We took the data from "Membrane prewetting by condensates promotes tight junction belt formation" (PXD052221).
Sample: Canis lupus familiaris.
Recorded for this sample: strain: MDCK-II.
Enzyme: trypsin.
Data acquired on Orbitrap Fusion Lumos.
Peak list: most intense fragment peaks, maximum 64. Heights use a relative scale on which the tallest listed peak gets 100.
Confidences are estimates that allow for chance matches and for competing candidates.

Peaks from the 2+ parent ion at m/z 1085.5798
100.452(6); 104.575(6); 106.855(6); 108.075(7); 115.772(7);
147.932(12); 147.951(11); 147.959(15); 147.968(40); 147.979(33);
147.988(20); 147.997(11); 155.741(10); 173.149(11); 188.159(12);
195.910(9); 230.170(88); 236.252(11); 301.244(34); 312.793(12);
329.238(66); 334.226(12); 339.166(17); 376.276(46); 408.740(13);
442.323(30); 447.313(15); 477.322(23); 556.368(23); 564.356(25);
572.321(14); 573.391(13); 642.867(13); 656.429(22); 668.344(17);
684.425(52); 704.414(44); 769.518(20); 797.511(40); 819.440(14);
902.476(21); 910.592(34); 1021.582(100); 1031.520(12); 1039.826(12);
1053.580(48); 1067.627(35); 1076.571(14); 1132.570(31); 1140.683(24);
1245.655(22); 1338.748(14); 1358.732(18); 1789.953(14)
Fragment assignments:
y1 +K[+229.1629]	376.276
y2 +T	477.322
y3 +S	564.356
b1 +[+229.1629]-V	329.238
b2 +I	442.323
b3 +N	556.368
b4 +Q	684.425
b5 +I	797.511
b6 +L	910.592
b8 +TE	1140.683
y5-CH4SO	704.414
y6-CH4SO	819.440
b10-CH4SO	1338.748
a1	301.244
a4	656.429
a5	769.518
prec-CH4SO²⁺	1053.580
prec-H2O²⁺	1076.571
intact tag	230.170
Candidates:
#1 [+229.1629]-VINQILTEM[+15.9949]DGM[+15.9949]STK[+229.1629], probability 0.99
PTMs: a TMT 6/10/11-plex tag on the N-terminus, oxidation on M9, oxidation on M12 and a TMT 6/10/11-plex tag on K15
Chemical formula: C86[13C]8H162N20[15N]2O31S2
Theoretical neutral mass: 2169.1427 Da
Intensity explained: 52%
Species: Canis lupus